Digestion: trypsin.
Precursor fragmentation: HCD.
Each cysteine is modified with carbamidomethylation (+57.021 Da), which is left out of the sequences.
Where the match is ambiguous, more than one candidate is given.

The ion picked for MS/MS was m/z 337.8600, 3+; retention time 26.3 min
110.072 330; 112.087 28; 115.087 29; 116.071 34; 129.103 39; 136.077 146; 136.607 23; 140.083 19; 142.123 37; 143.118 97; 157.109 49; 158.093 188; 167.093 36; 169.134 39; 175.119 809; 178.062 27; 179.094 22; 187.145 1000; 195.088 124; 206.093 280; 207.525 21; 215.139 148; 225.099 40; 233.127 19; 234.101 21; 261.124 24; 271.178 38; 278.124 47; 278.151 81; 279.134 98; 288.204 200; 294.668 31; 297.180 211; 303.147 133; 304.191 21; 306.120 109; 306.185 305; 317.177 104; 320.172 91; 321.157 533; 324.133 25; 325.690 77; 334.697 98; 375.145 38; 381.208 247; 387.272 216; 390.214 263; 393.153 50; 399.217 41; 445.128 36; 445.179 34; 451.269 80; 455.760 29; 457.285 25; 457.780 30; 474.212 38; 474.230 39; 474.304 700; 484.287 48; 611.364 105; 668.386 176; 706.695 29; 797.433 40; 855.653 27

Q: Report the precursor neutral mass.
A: 1010.558 Da, i.e. (m/z − 1.00728) × 3.

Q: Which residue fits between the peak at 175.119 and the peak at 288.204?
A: Difference 113.085, in line with leucine or isoleucine (L/I) (residue mass 113.084).

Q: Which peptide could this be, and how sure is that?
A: TLQ[+0.9840]GHSVIR - 0.90

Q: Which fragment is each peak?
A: 110.072: H immonium, 112.087: R-17 immonium, 157.109: y1-18, 158.093: y1-17, 167.093: int. GH-28, 175.119: y1, 187.145: a2, 195.088: int. GH, 215.139: b2, 225.099: int. HS, 261.124: b5-17^2+, 271.178: y2-17, 288.204: y2, 297.180: y5-18^2+, 306.185: y5^2+, 324.133: int. Q[+0.9840]GH, 325.690: y6-18^2+, 334.697: y6^2+, 387.272: y3, 390.214: y7-18^2+, 399.217: y7^2+, 455.760: y8^2+, 474.304: y4, 611.364: y5, 668.386: y6, 797.433: y7

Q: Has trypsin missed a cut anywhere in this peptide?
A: No.

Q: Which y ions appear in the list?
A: y1, y2, y3, y4, y5, y6, y7 and y8.